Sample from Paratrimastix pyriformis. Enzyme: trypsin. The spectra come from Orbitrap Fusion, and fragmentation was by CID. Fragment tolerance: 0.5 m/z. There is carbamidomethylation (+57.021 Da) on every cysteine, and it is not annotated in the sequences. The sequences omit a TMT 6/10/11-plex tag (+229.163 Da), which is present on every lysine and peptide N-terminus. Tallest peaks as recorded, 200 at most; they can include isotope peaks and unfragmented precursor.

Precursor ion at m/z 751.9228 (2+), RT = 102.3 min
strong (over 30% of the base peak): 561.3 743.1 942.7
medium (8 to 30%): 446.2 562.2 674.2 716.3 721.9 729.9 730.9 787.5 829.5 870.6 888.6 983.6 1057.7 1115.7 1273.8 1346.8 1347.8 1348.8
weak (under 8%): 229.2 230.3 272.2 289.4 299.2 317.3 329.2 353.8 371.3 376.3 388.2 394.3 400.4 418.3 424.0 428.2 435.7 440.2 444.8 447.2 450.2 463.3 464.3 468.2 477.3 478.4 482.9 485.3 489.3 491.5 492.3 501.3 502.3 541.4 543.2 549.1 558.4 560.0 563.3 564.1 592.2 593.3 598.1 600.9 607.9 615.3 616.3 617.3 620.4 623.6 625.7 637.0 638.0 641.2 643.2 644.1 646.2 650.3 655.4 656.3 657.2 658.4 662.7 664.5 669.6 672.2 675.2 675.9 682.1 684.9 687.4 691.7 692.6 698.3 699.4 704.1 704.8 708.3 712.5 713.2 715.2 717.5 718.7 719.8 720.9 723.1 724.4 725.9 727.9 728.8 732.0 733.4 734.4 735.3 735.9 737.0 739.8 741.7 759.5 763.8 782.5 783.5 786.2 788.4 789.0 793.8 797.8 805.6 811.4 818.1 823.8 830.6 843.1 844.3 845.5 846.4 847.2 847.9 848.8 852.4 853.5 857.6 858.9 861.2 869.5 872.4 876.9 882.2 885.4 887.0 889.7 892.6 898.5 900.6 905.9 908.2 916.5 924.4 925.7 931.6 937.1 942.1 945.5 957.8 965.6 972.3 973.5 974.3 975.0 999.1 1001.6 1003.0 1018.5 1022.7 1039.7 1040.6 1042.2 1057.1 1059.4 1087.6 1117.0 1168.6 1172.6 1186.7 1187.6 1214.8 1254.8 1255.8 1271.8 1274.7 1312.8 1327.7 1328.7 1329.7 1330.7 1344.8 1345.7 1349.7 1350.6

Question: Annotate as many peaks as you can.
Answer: y4+ (388.2), y5+ (502.3), y6+ (615.3), y7+ (716.3), y8+ (829.5), y9+ (942.7), y10+ (1057.7), b1+ (317.3), b2+ (446.2), b3+ (561.3), b4+ (674.2), b5+ (787.5), b6+ (888.6), b7+ (1001.6), b8+ (1115.7), b9+ (1214.8), b11+ (1328.7), y3-NH3+ (272.2), y5-NH3+ (485.3), y10-H2O+ (1039.7), b2-H2O+ (428.2), b4-H2O+ (656.3), b6-H2O+ (870.6), b7-H2O+ (983.6), a2+ (418.3), prec-H2O++ (743.1), b2+ isotope (447.2), b3+ isotope (562.2), y6+ isotope (616.3), b4-H2O+ isotope (657.2), b4+ isotope (675.2), y7+ isotope (717.5), b5+ isotope (788.4), y8+ isotope (830.6), b6+ isotope (889.7), y10-H2O+ isotope (1040.6), b11+ isotope (1329.7)

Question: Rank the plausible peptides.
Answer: SEDIITLNVGGR (0.99)

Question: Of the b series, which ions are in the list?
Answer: b1, b2, b3, b4, b5, b6, b7, b8, b9 and b11.

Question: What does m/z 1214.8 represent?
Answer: The ion b9+ accounts for m/z 1214.8: the first 9 residues (SEDIITLNV), charge 1+.